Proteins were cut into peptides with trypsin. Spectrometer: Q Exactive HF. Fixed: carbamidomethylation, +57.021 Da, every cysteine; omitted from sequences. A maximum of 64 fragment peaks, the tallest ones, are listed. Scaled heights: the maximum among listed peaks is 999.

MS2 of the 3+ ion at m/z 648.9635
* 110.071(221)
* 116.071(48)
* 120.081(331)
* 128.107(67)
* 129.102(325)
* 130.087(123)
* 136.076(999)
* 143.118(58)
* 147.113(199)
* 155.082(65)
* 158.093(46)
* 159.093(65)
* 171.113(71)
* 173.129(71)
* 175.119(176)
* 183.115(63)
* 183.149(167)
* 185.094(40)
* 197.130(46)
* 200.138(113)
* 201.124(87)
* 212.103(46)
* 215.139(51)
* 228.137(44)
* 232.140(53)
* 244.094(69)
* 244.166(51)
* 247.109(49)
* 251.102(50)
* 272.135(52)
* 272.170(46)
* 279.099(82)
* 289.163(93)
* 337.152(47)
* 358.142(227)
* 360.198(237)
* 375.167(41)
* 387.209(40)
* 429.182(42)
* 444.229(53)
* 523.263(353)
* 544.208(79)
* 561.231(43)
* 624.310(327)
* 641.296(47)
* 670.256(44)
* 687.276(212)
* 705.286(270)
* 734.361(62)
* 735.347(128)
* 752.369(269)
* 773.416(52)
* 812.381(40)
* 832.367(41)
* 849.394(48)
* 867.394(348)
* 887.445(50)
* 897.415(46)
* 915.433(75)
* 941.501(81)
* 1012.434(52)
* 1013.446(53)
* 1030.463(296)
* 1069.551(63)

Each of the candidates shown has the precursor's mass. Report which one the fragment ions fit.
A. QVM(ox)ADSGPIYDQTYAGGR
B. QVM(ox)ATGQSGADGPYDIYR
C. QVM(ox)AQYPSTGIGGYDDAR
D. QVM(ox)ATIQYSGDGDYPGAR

QVM(ox)ADSGPIYDQTYAGGR, choice A. Matches (b and y ions) = 14 for A, 3 for B, 3 for C and 4 for D.

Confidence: very high, 99%
Fragment assignments: 136.076 [imm(Y)], 523.263 [y5], 867.394 [y8], 624.310 [y6], 1030.463 [y9], 705.286 [b7], 752.369 [y7], 360.198 [y4], 358.142 [b3-NH3], 687.276 [b7-H2O], 175.119 [y1], 735.347 [y7-NH3], 200.138 [a2], 289.163 [y3], 279.099 [internal YD], 544.208 [b5-NH3], 915.433 [b9], 244.094 [internal DQ], 155.082 [internal GP], 734.361 [y7-H2O], 1013.446 [y9-NH3], 232.140 [y2], 1012.434 [y9-H2O], 272.135 [y3-NH3], 251.102 [internal YD-CO], 247.109 [internal VM(ox)], 849.394 [y8-H2O], 158.093 [y1-NH3], 897.415 [b9-H2O], 228.137 [b2], 561.231 [b5], 429.182 [b4-NH3], 375.167 [b3]